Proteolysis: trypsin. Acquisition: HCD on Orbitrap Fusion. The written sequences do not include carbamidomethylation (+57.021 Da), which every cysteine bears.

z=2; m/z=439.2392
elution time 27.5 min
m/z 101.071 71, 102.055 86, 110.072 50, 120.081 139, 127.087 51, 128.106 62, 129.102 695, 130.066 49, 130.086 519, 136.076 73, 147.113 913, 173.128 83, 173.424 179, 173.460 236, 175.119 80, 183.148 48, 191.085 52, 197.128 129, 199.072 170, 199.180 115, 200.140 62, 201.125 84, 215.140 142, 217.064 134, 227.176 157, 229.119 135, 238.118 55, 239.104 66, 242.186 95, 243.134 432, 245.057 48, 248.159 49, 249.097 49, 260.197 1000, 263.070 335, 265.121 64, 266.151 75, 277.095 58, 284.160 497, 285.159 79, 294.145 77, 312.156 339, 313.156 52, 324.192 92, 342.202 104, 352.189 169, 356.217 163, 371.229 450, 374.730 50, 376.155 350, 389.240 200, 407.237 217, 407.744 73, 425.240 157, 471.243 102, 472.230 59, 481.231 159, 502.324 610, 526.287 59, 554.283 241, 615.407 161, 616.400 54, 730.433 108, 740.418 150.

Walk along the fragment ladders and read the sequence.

A neutral mass of 876.464 Da follows from the precursor at m/z 439.2392 with charge 2+.

y series read C-terminus first; origin at water plus a proton (19.018):
y1 147.113: +128.095 = K
y2 260.197: +113.084 = L/I
y3 389.240: +129.043 = E
y4 502.324: +113.084 = L/I
y5 615.407: +113.083 = L/I
y6 730.433: +115.026 = D
Step from the last y ion to MH+: 147.04 = M(+15.99)

The b series goes from the N-terminus, and its starting value is a proton (1.007):
b2 263.070: +262.063 = possibly D + M(+15.99), or M + M (order not shown)
b3 376.155: +113.085 = L/I

It matches M[+15.9949]DILEIK, which is 876.463 Da by calculation. The mass differences alone cannot distinguish L from I.

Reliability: confident, 99%
Interpreted peaks: y1 at 147.113, y2 at 260.197, y3 at 389.240, y4 at 502.324, y5 at 615.407, y6 at 730.433, b2 at 263.070, b3 at 376.155, y1-H2O at 129.102, y1-NH3 at 130.086, y2-H2O at 242.186, y3-H2O at 371.229, b2-CH4SO at 199.072, b2-H2O at 245.057, b3-CH4SO at 312.156, b4-CH4SO at 425.240, b5-CH4SO at 554.283, parent-CH4SO²⁺ at 407.237, int IL-CO at 199.180, int DI-CO at 201.125, int LE-CO at 215.140, int IL at 227.176, int DI at 229.119, int LE at 243.134, int DIL at 342.202, int ILE at 356.217, int DILE at 471.243, imm. E at 102.055